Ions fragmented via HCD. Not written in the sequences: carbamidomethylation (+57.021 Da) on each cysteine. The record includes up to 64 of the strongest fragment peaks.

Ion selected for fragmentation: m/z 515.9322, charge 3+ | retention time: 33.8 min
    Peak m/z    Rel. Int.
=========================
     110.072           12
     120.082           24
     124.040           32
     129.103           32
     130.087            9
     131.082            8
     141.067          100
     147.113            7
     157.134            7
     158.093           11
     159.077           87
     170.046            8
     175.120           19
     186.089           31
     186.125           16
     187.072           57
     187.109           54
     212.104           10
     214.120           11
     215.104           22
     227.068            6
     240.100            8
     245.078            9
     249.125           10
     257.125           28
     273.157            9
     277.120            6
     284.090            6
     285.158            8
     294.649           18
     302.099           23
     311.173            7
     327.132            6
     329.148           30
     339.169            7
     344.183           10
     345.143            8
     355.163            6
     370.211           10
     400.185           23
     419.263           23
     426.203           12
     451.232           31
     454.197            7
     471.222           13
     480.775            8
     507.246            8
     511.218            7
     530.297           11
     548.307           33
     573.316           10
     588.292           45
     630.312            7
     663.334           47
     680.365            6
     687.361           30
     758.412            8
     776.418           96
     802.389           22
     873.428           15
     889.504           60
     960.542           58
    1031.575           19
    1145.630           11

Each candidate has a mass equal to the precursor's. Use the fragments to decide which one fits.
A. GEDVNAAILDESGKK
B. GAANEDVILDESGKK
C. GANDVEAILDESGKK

Result: A, GEDVNAAILDESGKK. Matched b and y fragment ions: 14 for A, 6 for B and 8 for C.

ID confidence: 99%
Peak assignments: 129.103 y(1)-H2O | 130.087 y(1)-NH3 | 147.113 y(1) | 158.093 int(NA-CO) | 159.077 a(2) | 186.089 int(NA) | 186.125 int(GK) | 187.072 b(2) | 187.109 int(DV-CO) | 214.120 int(VN) | 215.104 int(DV) | 227.068 int(ED-H2O) | 245.078 int(ED) | 257.125 int(NAA) | 273.157 int(SGK) | 284.090 b(3)-H2O | 285.158 int(VNA) | 302.099 b(3) | 329.148 int(DVN) | 370.211 int(NAAI) | 400.185 int(DVNA) | 419.263 y(4) | 480.775 y(9) 2+ | 530.297 y(5)-H2O | 548.307 y(5) | 573.316 y(11) 2+ | 663.334 y(6) | 680.365 y(13) 2+ | 758.412 y(7)-H2O | 776.418 y(7) | 889.504 y(8) | 960.542 y(9) | 1031.575 y(10) | 1145.630 y(11)